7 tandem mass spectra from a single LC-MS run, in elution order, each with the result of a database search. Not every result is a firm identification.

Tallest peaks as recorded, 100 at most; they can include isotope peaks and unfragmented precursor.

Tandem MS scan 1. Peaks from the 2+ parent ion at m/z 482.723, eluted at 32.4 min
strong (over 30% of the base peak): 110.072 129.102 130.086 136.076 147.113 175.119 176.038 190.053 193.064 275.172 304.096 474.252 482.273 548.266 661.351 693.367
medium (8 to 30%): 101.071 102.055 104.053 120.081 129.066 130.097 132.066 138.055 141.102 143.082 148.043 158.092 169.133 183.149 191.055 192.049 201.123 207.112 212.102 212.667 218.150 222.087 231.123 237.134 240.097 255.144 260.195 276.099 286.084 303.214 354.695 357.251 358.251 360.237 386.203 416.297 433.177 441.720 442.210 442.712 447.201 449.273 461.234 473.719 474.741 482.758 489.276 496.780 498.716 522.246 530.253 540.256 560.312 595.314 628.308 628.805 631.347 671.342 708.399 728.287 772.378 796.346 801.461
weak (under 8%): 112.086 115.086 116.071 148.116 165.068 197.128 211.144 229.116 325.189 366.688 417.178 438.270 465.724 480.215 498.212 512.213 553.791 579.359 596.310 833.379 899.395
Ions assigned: 147.113 y1 +K, 218.150 y2 +A, 275.172 y3 +G, 461.234 y5 +GE, 231.123 y5++, 548.266 y6 +S, 661.351 y7 +L, 176.038 b1 +[+27.9949]-M[+15.9949], 304.096 b2 +Q, 417.178 b3 +L, 129.102 y1-H2O, 130.086 y1-NH3, 201.123 y2-NH3, 386.203 y4-H2O, 530.253 y6-H2O, 772.378 y8-NH3, 240.097 b2-CH4SO, 286.084 b2-H2O, 148.043 a1, 276.099 a2, 473.719 p-H2O++, 101.071 imm. Q, 102.055 imm. E, 104.053 imm. M, 148.116 y1 iso1
Proposed sequence: [+27.9949]-M[+15.9949]QLSGEGAK (90%)
Elemental formula: C38H65N11O16S

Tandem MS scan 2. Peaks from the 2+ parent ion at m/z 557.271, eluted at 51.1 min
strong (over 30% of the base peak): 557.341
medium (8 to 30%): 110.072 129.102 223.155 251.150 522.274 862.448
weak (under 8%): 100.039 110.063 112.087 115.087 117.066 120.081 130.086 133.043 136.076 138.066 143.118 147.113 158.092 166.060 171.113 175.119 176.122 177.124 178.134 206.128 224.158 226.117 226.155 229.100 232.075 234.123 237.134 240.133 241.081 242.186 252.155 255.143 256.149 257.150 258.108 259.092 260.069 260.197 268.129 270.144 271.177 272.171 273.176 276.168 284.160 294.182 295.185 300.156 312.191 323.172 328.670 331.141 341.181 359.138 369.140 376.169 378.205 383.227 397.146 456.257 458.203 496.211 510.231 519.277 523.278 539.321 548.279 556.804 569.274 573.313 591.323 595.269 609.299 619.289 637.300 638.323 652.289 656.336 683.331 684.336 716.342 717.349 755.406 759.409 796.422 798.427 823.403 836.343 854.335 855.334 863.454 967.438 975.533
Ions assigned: 147.113 y1 +K, 260.197 y2 +L, 519.277 y5 +GSD, 656.336 y6 +H, 328.670 y6++, 755.406 y7 +V, 378.205 y7++, 100.039 b1 +[+27.9949]-A, 260.069 b2 +C[+57.0215], 359.138 b3 +V, 458.203 b4 +V, 595.269 b5 +H, 652.289 b6 +G, 854.335 b8 +SD, 967.438 b9 +L, 129.102 y1-H2O, 130.086 y1-NH3, 242.186 y2-H2O, 638.323 y6-H2O, 836.343 b8-H2O, 232.075 a2, 331.141 a3, 397.146 int HGSD, 110.072 imm. H, 133.043 imm. C(cam), 855.334 b8 iso1
Proposed sequence: [+27.9949]-AC[+57.0215]VVHGSDLK (90%)
Elemental formula: C46H76N14O16S

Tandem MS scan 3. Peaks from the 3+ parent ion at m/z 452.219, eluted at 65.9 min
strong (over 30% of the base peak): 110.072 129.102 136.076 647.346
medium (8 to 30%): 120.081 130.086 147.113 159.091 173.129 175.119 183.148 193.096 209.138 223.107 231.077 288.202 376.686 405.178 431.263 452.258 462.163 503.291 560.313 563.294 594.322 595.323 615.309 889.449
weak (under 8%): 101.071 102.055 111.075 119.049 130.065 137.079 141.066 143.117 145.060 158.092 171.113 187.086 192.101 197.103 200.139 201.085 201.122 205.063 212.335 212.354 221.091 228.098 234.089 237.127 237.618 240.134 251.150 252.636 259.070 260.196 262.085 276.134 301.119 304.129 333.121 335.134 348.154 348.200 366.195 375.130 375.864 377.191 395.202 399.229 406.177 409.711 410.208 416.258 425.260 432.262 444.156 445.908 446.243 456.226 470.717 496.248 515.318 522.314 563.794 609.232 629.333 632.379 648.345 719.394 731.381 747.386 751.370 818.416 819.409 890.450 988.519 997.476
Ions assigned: 175.119 y1 +R, 288.202 y2 +L, 416.258 y3 +Q, 503.291 y4 +S, 560.313 y5 +G, 647.346 y6 +S, 262.085 b2 +SC[+71.0371], 333.121 b3 +A, 462.163 b4 +E, 609.232 b5 +F, 158.092 y1-NH3, 629.333 y6-H2O, 444.156 b4-H2O, 234.089 a2, 348.154 int AEF, 375.130 int C[+71.0371]AE, 101.071 imm. Q, 102.055 imm. E, 120.081 imm. F, 648.345 y6 iso1
Proposed sequence: SC[+71.0371]AEFVSGSQLR (70%); alternatively other (30%)

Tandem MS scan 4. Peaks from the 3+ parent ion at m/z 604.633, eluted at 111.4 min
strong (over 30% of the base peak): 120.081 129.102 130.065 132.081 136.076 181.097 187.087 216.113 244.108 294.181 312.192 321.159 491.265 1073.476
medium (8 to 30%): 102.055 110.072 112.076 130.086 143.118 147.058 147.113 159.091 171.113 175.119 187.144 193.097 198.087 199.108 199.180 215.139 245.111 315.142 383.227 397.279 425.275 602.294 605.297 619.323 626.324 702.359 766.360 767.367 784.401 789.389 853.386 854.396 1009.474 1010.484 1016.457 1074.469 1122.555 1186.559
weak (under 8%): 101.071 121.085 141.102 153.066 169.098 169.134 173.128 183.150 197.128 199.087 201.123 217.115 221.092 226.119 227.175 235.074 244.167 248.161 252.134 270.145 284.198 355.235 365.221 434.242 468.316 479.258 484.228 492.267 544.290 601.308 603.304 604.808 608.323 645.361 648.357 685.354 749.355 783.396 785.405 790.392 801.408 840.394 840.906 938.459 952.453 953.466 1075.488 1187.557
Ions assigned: 147.113 y1 +K, 321.159 y2 +C[+71.0371], 434.242 y3 +L, 491.265 y4 +G, 619.323 y5 +Q, 766.360 y6 +M[+15.9949], 853.386 y7 +S, 1016.457 y8 +Y, 1073.476 y9 +G, 1186.559 y10 +I, 244.108 b2 +GW, 315.142 b3 +A, 626.324 b6 +PTL, 129.102 y1-H2O, 130.086 y1-NH3, 602.294 y5-NH3, 702.359 y6-CH4SO, 789.389 y7-CH4SO, 952.453 y8-CH4SO, 1009.474 y9-CH4SO, 1122.555 y10-CH4SO, 608.323 b6-H2O, 216.113 a2, 252.134 int APT-H2O, 270.145 int APT, 284.198 int LIG, 294.181 int PTL-H2O, 312.192 int PTL, 383.227 int APTL, 425.275 int PTLI, 645.361 int PTLIGY, 101.071 imm. Q, 136.076 imm. Y, 159.091 imm. W, 217.115 a2 iso1, 245.111 b2 iso1, 492.267 y4 iso1, 767.367 y6 iso1, 790.392 y7-CH4SO iso1, 854.396 y7 iso1, 1010.484 y9-CH4SO iso1, 1187.557 y10 iso1
Proposed sequence: GWAPTLIGYSM[+15.9949]QGLC[+71.0371]K (90%)
Elemental formula: C81H126N20O23S2

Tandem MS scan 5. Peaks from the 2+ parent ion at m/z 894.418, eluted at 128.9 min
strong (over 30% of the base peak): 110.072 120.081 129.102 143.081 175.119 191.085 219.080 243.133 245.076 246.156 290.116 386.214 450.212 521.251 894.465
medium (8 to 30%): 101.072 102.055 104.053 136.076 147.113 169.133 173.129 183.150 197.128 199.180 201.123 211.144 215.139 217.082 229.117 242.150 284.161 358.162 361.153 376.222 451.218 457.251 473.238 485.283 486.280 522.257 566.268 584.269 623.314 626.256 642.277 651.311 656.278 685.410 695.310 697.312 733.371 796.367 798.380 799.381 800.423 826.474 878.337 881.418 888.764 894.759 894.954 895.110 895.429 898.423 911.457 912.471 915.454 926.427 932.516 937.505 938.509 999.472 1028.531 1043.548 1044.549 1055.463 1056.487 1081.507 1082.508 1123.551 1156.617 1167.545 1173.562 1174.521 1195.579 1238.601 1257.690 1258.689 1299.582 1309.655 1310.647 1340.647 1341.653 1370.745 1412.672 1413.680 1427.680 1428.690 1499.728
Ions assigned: 733.371 y6, 999.472 y8 +HT[+27.9949], 1056.487 y9 +G, 1340.647 y12 +GNL, 1427.680 y13 +S, 219.080 b2 +SM, 290.116 b3 +A, 361.153 b4 +A, 926.427 b10, 1055.463 b11 +T[+27.9949], 1299.582 b13 +PF, 1412.672 b14 +L, 243.133 y2-H2O, 358.162 y3-H2O, 191.085 a2, 898.423 a10, 473.238 int PFLD, 102.055 imm. E, 104.053 imm. M, 110.072 imm. H, 120.081 imm. F, 1341.653 y12 iso1, 1413.680 b14 iso1, 1428.690 y13 iso1
Proposed sequence: SMAASGNLGHT[+27.9949]PFLDEL (90%)
Elemental formula: C77H118N20O27S

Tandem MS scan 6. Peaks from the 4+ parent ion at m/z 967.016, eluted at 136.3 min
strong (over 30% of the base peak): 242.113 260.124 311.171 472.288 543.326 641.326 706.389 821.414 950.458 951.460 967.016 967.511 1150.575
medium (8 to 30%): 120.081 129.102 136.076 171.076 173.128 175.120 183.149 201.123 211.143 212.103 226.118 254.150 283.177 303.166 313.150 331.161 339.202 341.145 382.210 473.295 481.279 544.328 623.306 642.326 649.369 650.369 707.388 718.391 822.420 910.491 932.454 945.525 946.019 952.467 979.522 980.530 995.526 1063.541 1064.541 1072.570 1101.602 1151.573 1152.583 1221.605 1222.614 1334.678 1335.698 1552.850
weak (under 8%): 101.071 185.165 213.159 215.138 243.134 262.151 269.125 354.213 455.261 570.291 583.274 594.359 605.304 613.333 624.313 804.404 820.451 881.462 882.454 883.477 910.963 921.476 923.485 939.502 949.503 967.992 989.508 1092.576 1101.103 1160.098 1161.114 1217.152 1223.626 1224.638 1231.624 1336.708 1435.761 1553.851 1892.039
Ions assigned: 175.120 y1 +R, 262.151 y2 +S, 472.288 y4 +PL, 543.326 y5 +A, 706.389 y6 +Y, 821.414 y7 +N[+0.9840], 950.458 y8 +E, 1063.541 y9 +L, 1150.575 y10 +S, 1221.605 y11 +A, 1217.152 y22++, 260.124 b3 +TSA, 331.161 b4 +A, 641.326 b8, 979.522 b11 +PLQ, 1160.098 b23++, 455.261 y4-NH3, 932.454 y8-H2O, 171.076 b2-H2O, 242.113 b3-H2O, 313.150 b4-H2O, 303.166 a4, 613.333 a8, 967.016 p++++, 173.128 int SL-CO, 183.149 int PL-CO, 185.165 int LV-CO, 201.123 int SL, 211.143 int PL, 212.103 int PN, 213.159 int LV, 215.138 int LE-CO, 226.118 int QP, 243.134 int LE, 254.150 int GVP, 269.125 int PNG, 311.171 int PGGV, 339.202 int PLQ, 341.145 int PQD, 382.210 int LPNG, 481.279 int PNGLV, 583.274 int PQDLE, 594.359 int PNGLVI, 101.071 imm. Q, 120.081 imm. F, 136.076 imm. Y, 473.295 y4 iso1, 544.328 y5 iso1, 642.326 b8 iso1, 707.388 y6 iso1, 822.420 y7 iso1, 951.460 y8 iso1, 952.467 y8 iso2, 980.530 b11 iso1, 1064.541 y9 iso1, 1151.573 y10 iso1, 1152.583 y10 iso2, 1222.614 y11 iso1, 1223.626 y11 iso2, 1224.638 y11 iso3
Proposed sequence: TSAAPGGVPLQPQDLEFTKLPNGLVIASLEN[+0.9840]YAPLSR (99%)
Elemental formula: C174H278N44O55

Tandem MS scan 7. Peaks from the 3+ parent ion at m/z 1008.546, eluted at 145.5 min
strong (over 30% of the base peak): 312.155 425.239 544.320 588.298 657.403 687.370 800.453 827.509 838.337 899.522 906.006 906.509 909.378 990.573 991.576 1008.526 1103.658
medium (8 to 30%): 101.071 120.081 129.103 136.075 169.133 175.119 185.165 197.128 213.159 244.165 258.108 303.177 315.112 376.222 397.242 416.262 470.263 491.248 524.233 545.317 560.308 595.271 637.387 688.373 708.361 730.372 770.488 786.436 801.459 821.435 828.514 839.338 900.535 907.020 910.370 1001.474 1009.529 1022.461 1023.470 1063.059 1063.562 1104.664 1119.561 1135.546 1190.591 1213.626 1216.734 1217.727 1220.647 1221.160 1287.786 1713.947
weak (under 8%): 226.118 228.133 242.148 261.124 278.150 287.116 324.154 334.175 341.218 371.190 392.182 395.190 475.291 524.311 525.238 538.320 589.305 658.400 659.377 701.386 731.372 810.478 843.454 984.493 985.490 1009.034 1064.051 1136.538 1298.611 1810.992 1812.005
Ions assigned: 175.119 y1 +R, 303.177 y2 +Q, 416.262 y3 +L, 544.320 y4 +Q, 657.403 y5 +L, 770.488 y6 +I, 827.509 y7 +G, 990.573 y8 +Y, 1103.658 y9 +L, 1216.734 y10 +L, 1287.786 y11 +A, 1713.947 y15, 1810.992 y16 +P, 906.006 y16++, 1063.059 y19++ +PGC[+57.0215], 213.159 b2 +IV, 524.311 b5 +PVD, 637.387 b6 +I, 800.453 b7 +Y, 899.522 b8 +V, 1213.626 b11 +PGC[+57.0215], 810.478 y7-NH3, 185.165 a2, 169.133 int VP-CO, 197.128 int VP, 242.148 int LQ, 312.155 int PVD, 315.112 int PGC[+57.0215], 324.154 int PPT[+27.9949], 334.175 int LYG, 376.222 int IYV, 392.182 int DIY, 395.190 int PPT[+27.9949]A, 425.239 int PVDI, 491.248 int VDIY, 524.233 int PPT[+27.9949]AE, 588.298 int PVDIY, 595.271 int PPT[+27.9949]AEA, 687.370 int PVDIYV, 101.071 imm. Q, 136.075 imm. Y, 525.238 int PPT[+27.9949]AE iso1, 589.305 int PVDIY iso1, 688.373 int PVDIYV iso1, 801.459 b7 iso1, 828.514 y7 iso1, 906.509 y16++ iso1, 991.576 y8 iso1, 1063.562 y19++ iso1, 1104.664 y9 iso1, 1217.727 y10 iso1, 1812.005 y16 iso1
Proposed sequence: IVPVDIYVPGC[+57.0215]PPT[+27.9949]AEALLYGILQLQR (85%); alternatively other (15%)
Elemental formula: C140H223N33O39S

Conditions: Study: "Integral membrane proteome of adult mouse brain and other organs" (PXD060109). Sample source (organism): Mus musculus. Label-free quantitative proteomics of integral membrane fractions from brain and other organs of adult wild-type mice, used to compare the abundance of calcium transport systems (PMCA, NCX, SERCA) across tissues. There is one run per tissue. Enzymatic digestion was performed using trypsin.